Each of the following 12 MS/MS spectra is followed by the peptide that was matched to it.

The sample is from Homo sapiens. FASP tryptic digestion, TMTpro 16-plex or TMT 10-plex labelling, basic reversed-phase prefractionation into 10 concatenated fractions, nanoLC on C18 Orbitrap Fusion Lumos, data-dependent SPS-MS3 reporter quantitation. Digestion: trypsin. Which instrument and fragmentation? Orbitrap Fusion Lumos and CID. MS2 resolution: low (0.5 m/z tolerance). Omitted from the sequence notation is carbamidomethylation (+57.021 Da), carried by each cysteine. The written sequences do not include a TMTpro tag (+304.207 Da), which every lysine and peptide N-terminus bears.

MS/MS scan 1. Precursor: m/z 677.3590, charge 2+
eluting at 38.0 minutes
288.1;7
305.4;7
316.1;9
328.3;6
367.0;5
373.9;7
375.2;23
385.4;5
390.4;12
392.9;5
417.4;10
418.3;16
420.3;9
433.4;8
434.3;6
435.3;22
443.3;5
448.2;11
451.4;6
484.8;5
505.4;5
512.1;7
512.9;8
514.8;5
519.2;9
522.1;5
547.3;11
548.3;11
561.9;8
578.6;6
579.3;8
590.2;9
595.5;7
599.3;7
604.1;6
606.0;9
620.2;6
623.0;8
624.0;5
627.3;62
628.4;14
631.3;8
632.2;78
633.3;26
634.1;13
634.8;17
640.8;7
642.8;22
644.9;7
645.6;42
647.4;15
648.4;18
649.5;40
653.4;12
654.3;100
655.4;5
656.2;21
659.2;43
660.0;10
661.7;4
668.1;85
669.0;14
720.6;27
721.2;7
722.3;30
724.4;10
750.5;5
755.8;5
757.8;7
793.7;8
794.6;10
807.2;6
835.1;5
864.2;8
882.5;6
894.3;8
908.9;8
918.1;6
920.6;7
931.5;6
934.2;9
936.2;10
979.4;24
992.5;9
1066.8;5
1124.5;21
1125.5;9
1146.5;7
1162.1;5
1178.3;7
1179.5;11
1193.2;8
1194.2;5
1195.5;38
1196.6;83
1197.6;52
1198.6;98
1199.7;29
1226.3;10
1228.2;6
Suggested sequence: ITCQGDSLR
Conf.: 90%
Close rivals: n/a
Observed mass: 1352.703 Da
Identified fragments: y2 at 288.1; y3 at 375.2; a1 at 390.4; b1 at 418.3; b2 at 519.2; y5 at 547.3; prec-H2O 2+ at 668.1; y8 at 936.2; b6 at 979.4; b8 at 1179.5

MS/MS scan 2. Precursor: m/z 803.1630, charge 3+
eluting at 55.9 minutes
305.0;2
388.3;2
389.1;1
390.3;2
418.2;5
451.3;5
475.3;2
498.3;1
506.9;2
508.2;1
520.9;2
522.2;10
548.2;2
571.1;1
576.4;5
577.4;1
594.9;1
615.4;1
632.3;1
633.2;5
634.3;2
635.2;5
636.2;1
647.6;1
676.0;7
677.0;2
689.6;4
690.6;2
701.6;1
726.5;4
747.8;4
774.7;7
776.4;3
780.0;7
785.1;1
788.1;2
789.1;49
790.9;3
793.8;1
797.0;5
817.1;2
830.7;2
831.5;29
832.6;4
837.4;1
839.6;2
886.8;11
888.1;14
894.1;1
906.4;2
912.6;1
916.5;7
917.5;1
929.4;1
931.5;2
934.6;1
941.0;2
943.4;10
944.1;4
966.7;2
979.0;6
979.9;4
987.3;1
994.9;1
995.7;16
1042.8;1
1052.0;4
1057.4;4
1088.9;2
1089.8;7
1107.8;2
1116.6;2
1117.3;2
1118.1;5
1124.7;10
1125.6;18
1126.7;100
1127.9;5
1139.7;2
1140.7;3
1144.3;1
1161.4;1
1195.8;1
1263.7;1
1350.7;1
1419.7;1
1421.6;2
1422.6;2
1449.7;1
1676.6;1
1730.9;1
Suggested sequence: IGTGPPTESKPVIAK
Conf.: 99%
Close rivals: n/a
Observed mass: 2406.467 Da
Identified fragments: a1 at 390.3; b1 at 418.2; y1 at 451.3; y2 at 522.2; a3 at 548.2; b3 at 576.4; b3 M+1 at 577.4; b4 at 633.2; b4 M+1 at 634.3; y3 at 635.2; y3 M+1 at 636.2; y7 2+ at 676.0; b10-H2O 2+ at 780.0; b10 2+ at 789.1; y9 2+ at 790.9; y5 at 831.5; y5 M+1 at 832.6; y10 2+ at 839.6; b12 2+ at 886.8; y11 2+ at 888.1; y12 2+ at 916.5; b13 2+ at 943.4; b14 2+ at 979.0; y14 2+ at 995.7; b8 at 1057.4

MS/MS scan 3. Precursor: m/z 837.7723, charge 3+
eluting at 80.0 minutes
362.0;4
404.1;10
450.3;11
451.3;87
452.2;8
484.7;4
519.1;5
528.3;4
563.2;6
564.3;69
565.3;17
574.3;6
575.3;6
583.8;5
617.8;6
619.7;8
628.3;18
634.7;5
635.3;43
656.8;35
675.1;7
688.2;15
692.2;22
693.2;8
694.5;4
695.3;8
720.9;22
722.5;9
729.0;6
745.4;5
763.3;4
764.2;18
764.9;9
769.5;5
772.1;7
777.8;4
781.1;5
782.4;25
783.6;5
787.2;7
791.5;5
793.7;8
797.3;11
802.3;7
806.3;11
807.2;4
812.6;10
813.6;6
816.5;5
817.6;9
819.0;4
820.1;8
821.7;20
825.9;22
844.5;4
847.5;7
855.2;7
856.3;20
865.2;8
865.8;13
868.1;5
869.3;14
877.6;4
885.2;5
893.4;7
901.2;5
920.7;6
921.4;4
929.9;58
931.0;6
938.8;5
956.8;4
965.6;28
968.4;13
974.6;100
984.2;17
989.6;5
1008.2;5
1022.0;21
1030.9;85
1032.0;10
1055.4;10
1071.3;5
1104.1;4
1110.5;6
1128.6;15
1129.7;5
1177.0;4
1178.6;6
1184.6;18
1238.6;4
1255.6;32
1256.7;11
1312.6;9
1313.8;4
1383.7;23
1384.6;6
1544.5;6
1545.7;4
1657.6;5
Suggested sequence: VGSFCLSEAGAGSDSFALK
Conf.: 99%
Close rivals: n/a
Observed mass: 2510.295 Da
Identified fragments: b1 at 404.1; y1 at 451.3; y1 M+1 at 452.2; y2 at 564.3; y2 M+1 at 565.3; b9 2+ at 628.3; y3 at 635.3; b10 2+ at 656.8; b11 2+ at 692.2; b4 at 695.3; b12 2+ at 720.9; y12 2+ at 729.0; b13 2+ at 764.2; y4 at 782.4; y4 M+1 at 783.6; y14-H2O 2+ at 820.1; b14 2+ at 821.7; b15-H2O 2+ at 856.3; b15 2+ at 865.8; y5 at 869.3; b16-H2O 2+ at 929.9; b17-H2O 2+ at 965.6; b6 at 968.4; b17 2+ at 974.6; b18-H2O 2+ at 1022.0; b18 2+ at 1030.9; b7 at 1055.4; y8 at 1128.6; y8 M+1 at 1129.7; b8 at 1184.6; b9 at 1255.6; b10 at 1312.6; b10 M+1 at 1313.8; b11 at 1383.7; b11 M+1 at 1384.6

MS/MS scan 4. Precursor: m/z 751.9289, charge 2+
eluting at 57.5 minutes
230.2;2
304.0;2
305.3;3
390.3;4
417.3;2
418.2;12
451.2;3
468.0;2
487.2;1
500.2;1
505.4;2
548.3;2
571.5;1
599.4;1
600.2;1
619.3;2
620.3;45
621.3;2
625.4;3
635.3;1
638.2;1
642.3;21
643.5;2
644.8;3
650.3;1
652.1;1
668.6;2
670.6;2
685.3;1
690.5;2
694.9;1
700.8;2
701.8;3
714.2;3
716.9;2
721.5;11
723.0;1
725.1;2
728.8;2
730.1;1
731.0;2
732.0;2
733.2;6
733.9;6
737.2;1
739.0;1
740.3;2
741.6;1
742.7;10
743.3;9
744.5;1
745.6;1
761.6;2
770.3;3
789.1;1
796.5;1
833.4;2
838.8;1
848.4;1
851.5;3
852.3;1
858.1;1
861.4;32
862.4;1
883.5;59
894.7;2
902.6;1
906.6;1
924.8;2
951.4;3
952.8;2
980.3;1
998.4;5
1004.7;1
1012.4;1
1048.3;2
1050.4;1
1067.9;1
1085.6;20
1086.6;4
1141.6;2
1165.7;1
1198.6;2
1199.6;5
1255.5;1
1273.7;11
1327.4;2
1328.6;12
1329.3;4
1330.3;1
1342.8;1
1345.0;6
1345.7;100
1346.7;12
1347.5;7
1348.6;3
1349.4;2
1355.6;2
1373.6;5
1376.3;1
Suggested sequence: LSDLQPQIER
Conf.: 99%
Close rivals: n/a
Observed mass: 1501.843 Da
Identified fragments: a1 at 390.3; b1 at 418.2; b2 at 505.4; b3 at 620.3; b3 M+1 at 621.3; y5-NH3 at 625.4; y5 at 642.3; y5 M+1 at 643.5; b4 at 733.2; prec-H2O 2+ at 742.7; y6 at 770.3; a5 at 833.4; b5 at 861.4; b5 M+1 at 862.4; y7 at 883.5; y8 at 998.4; y9 at 1085.6; b8 at 1199.6; b9 at 1328.6

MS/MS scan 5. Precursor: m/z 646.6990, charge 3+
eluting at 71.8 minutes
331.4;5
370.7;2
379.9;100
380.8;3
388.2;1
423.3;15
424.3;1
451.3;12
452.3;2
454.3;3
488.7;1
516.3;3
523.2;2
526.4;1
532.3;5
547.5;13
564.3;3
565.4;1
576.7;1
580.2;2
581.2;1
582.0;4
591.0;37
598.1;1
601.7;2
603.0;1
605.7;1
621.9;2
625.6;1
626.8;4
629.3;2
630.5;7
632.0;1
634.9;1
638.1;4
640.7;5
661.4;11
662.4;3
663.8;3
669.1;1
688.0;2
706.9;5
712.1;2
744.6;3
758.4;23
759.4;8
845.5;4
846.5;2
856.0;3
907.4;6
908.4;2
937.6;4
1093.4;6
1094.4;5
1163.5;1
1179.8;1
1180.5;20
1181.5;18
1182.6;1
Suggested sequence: SSADLEWSPPLK
Conf.: 99%
Close rivals: n/a
Observed mass: 1937.075 Da
Identified fragments: y3 2+ at 331.4; y4 2+ at 379.9; y5 2+ at 423.3; y1 at 451.3; y1 M+1 at 452.3; b6 2+ at 454.3; y6 2+ at 516.3; b7 2+ at 547.5; y2 at 564.3; y2 M+1 at 565.4; b8 2+ at 591.0; prec-H2O 3+ at 640.7; y3 at 661.4; y3 M+1 at 662.4; y4 at 758.4; y4 M+1 at 759.4; y5 at 845.5; y5 M+1 at 846.5; b6 at 907.4; b6 M+1 at 908.4; b7 at 1093.4; b7 M+1 at 1094.4; b8 at 1180.5; b8 M+1 at 1181.5

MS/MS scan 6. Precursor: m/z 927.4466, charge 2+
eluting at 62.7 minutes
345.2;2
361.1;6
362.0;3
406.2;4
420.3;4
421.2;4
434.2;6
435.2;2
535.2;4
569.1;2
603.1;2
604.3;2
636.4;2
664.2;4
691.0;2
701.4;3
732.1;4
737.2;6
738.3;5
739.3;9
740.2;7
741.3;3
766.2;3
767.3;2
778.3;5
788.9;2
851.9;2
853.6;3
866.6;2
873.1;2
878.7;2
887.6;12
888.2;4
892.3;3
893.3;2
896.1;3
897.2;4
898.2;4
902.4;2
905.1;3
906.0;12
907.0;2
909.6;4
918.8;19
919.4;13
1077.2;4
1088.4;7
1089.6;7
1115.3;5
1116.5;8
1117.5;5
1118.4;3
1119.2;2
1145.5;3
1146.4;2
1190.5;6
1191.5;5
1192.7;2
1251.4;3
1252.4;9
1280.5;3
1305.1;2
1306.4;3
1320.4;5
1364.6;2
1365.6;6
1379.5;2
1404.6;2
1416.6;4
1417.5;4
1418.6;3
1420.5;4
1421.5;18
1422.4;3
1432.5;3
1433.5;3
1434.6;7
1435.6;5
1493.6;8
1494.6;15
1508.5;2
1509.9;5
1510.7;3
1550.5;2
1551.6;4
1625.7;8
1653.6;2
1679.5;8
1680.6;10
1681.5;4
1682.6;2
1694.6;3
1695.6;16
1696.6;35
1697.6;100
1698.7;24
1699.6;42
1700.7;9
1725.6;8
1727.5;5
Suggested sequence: ETENFYYLEGER
Conf.: 90%
Close rivals: n/a
Observed mass: 1852.879 Da
Identified fragments: y3 at 361.1; a1 at 406.2; b1 at 434.2; b1 M+1 at 435.2; b2 at 535.2; a3 at 636.4; b3 at 664.2; y6 at 766.2; b4 at 778.3; b6 at 1088.4; y9 at 1190.5; y9 M+1 at 1191.5; b7 at 1251.4; b8 at 1364.6; y11 at 1420.5; b9 at 1493.6; b10 at 1550.5; b11 at 1679.5

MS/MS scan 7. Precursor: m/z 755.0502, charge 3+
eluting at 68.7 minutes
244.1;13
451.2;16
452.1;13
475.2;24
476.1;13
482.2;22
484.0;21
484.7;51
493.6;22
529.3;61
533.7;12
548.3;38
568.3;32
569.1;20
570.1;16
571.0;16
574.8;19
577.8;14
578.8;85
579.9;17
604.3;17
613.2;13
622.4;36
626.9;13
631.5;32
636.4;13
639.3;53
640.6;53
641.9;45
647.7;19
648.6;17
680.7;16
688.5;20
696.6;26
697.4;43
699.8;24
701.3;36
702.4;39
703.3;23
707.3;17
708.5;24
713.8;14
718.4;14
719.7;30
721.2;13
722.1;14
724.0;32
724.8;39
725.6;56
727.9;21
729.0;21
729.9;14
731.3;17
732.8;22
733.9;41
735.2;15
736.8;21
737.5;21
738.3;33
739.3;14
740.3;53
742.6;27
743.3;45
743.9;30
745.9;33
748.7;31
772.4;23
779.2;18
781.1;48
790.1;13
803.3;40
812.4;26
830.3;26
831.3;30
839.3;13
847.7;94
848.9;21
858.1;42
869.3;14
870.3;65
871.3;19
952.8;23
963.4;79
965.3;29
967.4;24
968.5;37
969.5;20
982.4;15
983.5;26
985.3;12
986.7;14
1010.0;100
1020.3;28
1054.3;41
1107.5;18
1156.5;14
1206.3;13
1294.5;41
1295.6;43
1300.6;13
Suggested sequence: ADLPEGVAVSGPSPAEFCR
Conf.: 90%
Close rivals: n/a
Observed mass: 2262.129 Da
Identified fragments: y3 at 482.2; b9 2+ at 578.8; b3 or y11 2+ at 604.3; b10 2+ at 622.4; y12 2+ at 639.3; b11-H2O 2+ at 641.9; b4 at 701.3; b13-H2O 2+ at 733.9; b13 2+ at 743.3; y6 at 779.2; b5-H2O at 812.4; y16 2+ or b5 at 830.3; y8 at 963.4; b17 2+ at 965.3; b7-H2O at 968.5; b7-H2O M+1 at 969.5; b7 at 986.7; y9 at 1020.3; y10 at 1107.5; b9 at 1156.5; b11 at 1300.6

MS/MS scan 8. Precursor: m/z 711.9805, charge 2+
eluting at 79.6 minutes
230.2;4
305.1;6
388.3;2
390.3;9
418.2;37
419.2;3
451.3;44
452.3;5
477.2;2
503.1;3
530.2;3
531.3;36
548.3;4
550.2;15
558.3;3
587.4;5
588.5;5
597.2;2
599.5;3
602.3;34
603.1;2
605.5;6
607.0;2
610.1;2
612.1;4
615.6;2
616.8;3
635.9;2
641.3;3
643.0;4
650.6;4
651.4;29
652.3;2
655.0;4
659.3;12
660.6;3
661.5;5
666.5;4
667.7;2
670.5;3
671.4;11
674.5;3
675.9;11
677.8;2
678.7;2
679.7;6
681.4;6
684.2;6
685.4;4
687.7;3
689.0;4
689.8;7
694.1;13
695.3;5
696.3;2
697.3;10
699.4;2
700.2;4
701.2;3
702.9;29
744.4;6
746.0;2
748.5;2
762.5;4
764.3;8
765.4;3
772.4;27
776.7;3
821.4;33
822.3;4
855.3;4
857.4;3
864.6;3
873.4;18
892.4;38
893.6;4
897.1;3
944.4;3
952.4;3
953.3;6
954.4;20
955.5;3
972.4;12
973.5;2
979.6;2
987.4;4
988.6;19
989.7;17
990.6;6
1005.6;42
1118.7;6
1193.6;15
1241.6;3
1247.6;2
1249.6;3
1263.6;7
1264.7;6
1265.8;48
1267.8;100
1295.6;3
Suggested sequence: LLAGLTVK
Conf.: 99%
Close rivals: n/a
Observed mass: 1421.946 Da
Identified fragments: a1 at 390.3; b1 at 418.2; b1 M+1 at 419.2; y1 at 451.3; y1 M+1 at 452.3; b2 at 531.3; y2 at 550.2; b3 at 602.3; b4-H2O at 641.3; y3 at 651.4; y3 M+1 at 652.3; b4 at 659.3; prec-H2O 2+ at 702.9; a5 at 744.4; y4 at 764.3; y4 M+1 at 765.4; b5 at 772.4; y5 at 821.4; y5 M+1 at 822.3; b6 at 873.4; y6 at 892.4; y6 M+1 at 893.6; b7-H2O at 954.4; b7-H2O M+1 at 955.5; b7 at 972.4; b7 M+1 at 973.5; y7-NH3 at 988.6; y7 at 1005.6

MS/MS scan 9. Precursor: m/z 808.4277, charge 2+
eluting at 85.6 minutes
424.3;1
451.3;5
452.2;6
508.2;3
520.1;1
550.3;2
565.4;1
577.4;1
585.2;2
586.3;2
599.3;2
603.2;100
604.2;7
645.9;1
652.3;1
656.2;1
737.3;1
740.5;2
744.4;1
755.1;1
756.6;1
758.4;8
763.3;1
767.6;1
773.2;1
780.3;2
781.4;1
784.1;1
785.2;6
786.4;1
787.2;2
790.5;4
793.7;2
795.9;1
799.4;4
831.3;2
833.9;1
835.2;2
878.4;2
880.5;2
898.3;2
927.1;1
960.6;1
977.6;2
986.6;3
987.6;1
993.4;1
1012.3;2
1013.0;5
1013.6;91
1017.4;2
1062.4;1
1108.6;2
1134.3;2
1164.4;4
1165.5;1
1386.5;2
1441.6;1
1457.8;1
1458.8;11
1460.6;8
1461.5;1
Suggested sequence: FFGEIDPSLMR
Conf.: 99%
Close rivals: n/a
Observed mass: 1614.841 Da
Identified fragments: b1 at 452.2; y5-NH3 at 586.3; b2 at 599.3; y5 at 603.2; y5 M+1 at 604.2; b4 at 785.2; b4 M+1 at 786.4; prec-H2O 2+ at 799.4; b5-H2O at 880.5; b5 at 898.3; b6 at 1013.6; y9 at 1017.4; y10 at 1164.4; y10 M+1 at 1165.5

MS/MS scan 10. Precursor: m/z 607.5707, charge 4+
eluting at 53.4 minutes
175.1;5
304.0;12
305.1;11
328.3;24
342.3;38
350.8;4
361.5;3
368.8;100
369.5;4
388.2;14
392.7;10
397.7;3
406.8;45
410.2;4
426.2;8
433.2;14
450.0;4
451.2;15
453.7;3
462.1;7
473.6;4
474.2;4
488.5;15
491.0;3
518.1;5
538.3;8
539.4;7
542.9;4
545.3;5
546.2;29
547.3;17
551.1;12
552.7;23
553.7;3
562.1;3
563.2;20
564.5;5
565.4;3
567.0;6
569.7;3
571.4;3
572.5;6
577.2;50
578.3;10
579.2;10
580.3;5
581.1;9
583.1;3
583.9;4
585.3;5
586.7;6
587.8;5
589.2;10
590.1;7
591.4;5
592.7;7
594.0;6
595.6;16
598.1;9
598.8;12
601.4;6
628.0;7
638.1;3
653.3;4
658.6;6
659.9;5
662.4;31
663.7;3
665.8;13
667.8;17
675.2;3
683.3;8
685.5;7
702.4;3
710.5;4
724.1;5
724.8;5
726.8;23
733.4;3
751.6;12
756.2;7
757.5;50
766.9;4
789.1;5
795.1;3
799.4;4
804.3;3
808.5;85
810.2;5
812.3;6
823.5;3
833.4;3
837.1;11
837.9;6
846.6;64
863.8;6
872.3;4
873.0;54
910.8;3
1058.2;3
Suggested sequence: QLHEYETELEDERK
Conf.: 99%
Close rivals: n/a
Observed mass: 2426.254 Da
Identified fragments: y2 2+ at 304.0; b3 2+ at 342.3; y3 2+ at 368.8; b4 2+ at 406.8; y4 2+ at 426.2; b1 or y1-H2O at 433.2; y1 at 451.2; b5 2+ at 488.5; b2 at 546.2; b6 2+ at 552.7; y8 2+ at 662.4; y13 3+ at 665.8; b8 2+ at 667.8; b3 at 683.3; y9 2+ at 726.8; y10 2+ at 808.5; b4 at 812.3; b11 2+ at 846.6; y11 2+ at 873.0

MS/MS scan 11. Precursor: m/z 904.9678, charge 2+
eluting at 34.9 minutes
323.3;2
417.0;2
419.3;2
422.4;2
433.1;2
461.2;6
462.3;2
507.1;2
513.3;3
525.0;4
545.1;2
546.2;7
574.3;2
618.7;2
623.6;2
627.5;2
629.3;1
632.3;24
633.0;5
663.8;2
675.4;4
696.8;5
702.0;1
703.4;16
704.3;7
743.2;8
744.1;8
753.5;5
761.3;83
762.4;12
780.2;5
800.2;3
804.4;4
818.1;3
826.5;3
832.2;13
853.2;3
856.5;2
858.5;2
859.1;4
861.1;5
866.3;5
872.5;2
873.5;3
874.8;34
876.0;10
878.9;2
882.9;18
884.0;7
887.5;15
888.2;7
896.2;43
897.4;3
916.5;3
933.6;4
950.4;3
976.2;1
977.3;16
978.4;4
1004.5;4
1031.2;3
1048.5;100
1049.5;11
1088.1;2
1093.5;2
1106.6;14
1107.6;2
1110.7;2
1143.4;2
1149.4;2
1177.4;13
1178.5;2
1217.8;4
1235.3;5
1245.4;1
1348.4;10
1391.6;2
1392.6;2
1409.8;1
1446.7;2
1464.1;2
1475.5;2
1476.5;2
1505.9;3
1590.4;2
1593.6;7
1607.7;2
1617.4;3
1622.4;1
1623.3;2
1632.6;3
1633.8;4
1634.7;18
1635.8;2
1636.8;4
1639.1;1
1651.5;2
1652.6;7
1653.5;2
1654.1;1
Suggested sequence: RLEETDESQLER
Conf.: 99%
Close rivals: n/a
Observed mass: 1807.921 Da
Identified fragments: y3 at 417.0; b1 at 461.2; b1 M+1 at 462.3; a2 at 546.2; y5 at 632.3; a3 at 675.4; b3 at 703.4; b3 M+1 at 704.3; y6-H2O at 743.2; y6 at 761.3; y6 M+1 at 762.4; a4 at 804.4; b4 at 832.2; prec-H2O 2+ at 896.2; b5-NH3 at 916.5; b5 at 933.6; y8 at 977.3; y8 M+1 at 978.4; b6 at 1048.5; b6 M+1 at 1049.5; b7 at 1177.4; b7 M+1 at 1178.5; y11 at 1348.4; b11 at 1634.7; b11 M+1 at 1635.8

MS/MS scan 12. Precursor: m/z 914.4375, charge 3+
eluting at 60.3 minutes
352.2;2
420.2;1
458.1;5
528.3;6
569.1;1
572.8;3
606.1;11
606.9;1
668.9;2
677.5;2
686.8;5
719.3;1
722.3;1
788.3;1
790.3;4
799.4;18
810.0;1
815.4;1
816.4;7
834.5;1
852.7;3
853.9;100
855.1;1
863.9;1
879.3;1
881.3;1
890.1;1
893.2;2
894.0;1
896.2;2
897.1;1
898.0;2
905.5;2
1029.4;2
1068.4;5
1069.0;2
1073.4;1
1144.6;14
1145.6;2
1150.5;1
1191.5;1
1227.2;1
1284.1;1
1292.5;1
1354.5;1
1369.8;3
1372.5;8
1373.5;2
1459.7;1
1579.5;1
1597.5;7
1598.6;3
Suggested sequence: DADPLVTGAPGAPM[Oxidation]DLQCHDANR
Conf.: 85%
Close rivals: n/a
Observed mass: 2740.291 Da
Identified fragments: b9 2+ at 572.8; b3 at 606.1; y11 2+ at 686.8; y14-H2O 2+ at 790.3; y14 2+ at 799.4; b5 at 816.4; y20 2+ at 1068.4; b9 at 1144.6; b9 M+1 at 1145.6; b12 at 1369.8; y11 at 1372.5; y11 M+1 at 1373.5; y14 at 1597.5; y14 M+1 at 1598.6